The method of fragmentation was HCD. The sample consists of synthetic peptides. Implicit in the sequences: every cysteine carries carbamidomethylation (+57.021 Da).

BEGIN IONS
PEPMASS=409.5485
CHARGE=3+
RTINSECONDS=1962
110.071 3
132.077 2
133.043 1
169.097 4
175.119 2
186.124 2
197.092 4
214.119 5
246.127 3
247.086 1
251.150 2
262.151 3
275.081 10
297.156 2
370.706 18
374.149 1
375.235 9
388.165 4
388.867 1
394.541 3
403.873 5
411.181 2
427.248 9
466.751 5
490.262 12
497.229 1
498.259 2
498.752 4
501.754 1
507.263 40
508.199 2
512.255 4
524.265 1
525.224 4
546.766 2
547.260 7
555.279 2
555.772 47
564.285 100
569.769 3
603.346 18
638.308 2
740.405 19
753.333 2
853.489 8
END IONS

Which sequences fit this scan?
1. VNCLHLDLSR	very strong, 99%

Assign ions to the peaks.
110.07: immonium H, 133.04: immonium C(cam), 175.12: y1, 186.12: a2, 197.09: b2-NH3, 214.12: b2, 247.09: internal-NC-CO, 251.15: internal-LH, 262.15: y2, 275.08: internal-NC, 370.71: y6++, 374.15: b3, 375.24: y3, 388.17: internal-NCL, 403.87: prec-NH3+++, 411.18: internal-CLH, 427.25: y7++, 490.26: y4, 498.26: y8-H2O++, 498.75: y8-NH3++, 507.26: y8++, 524.27: internal-CLHL, 525.22: internal-NCLH, 555.28: y9-H2O++, 555.77: y9-NH3++, 564.29: y9++, 603.35: y5, 740.41: y6, 853.49: y7

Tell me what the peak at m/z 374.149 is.
The ion at m/z 374.149 is b3, corresponding to the first 3 residues (VNC), charge 1+.

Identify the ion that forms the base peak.
The ion at m/z 564.285 is y9++, corresponding to the last 9 residues (NCLHLDLSR), charge 2+.